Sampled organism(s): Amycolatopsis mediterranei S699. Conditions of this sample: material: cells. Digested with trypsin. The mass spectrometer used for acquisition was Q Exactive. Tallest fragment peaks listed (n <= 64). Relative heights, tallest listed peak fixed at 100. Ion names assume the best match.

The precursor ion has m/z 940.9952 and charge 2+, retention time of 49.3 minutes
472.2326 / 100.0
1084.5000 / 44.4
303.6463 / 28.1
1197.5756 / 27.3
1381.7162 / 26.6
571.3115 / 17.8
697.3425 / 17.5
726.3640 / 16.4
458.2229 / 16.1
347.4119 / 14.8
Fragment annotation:
472.23  y5
697.34  y7 +PQ
1084.50  y10 +SYH
1197.58  y11 +L
1381.72  y13 +AI
571.31  b6
Peptide call: LDTGIAILSYHPQPPATS
Probability correct: 90%
Molecular formula: C85H133N21O27; Error: +4.2 ppm; Backbone bonds with an ion: 6 of 17; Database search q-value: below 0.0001; Protein's organism: Amycolatopsis mediterranei; Precursor neutral mass: 1879.976 Da; Stretches of unproven order: L1-I5, S9-H11, P12-Q13, P14-S18